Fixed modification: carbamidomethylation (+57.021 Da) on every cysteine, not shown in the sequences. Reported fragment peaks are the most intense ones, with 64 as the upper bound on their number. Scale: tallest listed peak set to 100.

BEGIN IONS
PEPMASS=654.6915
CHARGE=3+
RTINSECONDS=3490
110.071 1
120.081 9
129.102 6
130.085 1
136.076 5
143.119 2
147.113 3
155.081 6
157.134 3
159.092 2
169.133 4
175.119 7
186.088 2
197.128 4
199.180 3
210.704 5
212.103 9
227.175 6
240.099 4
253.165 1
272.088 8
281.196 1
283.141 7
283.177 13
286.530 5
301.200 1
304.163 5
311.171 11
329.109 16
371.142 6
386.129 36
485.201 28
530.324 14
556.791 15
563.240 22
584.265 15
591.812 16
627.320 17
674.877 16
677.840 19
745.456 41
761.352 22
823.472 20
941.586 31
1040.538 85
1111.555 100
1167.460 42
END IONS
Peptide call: LAPGGVLTAAAGCGHVLLER [90%]
Mods: only the fixed ones
Elemental formula: C85H144N26O25S
Calculated mass: 1961.0517 Da
Bond coverage: 9 of 19
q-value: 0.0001
From protein: Saccharopine dehydrogenase NADP binding domain-containing protein (CHLRE_06g277100v5, A0A2K3DNQ6)
Position in protein: 392-411
Precursor neutral mass: 1961.053 Da
Order not shown by the fragments: L1-L7, G12-C13, G14-V16
Fragment assignments: y1 175.12, y2 304.16, y4 530.32, y7 823.47, y9 1040.54, y10 1111.56, y11++ 591.81, y12++ 627.32, y13++ 677.84, a2 157.13, internal PG 155.08, internal LL-CO 199.18, internal PGG 212.10, internal LL 227.18, internal PGGV 311.17, imm(H) 110.07

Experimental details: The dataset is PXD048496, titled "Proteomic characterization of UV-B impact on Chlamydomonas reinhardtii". Source organism: Chlamydomonas reinhardtii. Experimental condition: material: cells, membrane-enriched pellet; treatment: UV-B; time: 16 h; medium: High Salt Medium. The protease used was trypsin. Instrument | Q Exactive HF.